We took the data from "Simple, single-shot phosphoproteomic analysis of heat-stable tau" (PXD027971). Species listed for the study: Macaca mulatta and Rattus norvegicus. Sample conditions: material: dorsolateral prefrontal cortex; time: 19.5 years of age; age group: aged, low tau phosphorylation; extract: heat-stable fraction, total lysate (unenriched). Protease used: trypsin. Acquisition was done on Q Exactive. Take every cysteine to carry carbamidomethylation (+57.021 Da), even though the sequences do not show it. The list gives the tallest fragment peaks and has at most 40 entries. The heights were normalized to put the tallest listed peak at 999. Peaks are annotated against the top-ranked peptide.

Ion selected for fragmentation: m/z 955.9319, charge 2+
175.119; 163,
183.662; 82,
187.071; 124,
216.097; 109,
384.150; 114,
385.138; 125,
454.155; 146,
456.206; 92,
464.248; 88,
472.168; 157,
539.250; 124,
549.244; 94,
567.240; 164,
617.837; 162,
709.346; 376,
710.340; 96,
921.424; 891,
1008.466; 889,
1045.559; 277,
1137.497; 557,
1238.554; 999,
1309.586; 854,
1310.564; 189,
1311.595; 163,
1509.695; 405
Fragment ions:
m/z 175.119: y1 +R
m/z 464.248: y4 +TST
m/z 709.346: y7 +SSA
m/z 921.424: y9 +PD
m/z 1008.466: y10 +S
m/z 1137.497: y11 +E
m/z 1238.554: y12 +T
m/z 1309.586: y13 +A
m/z 1509.695: y15 +SL
m/z 216.097: b2 +QS
m/z 384.150: b4-H2O
m/z 385.138: b4-NH3
m/z 472.168: b5-NH3
m/z 187.071: int. GE
Best hit: QSGESLATESPDSSATSTR, probability 0.99
Elemental formula: C74H123N23O36 | Precursor mass error: -0.4 ppm | Intensity explained: 79% | Cleavages seen: 10 of 18 | Neutral mass: 1909.849 Da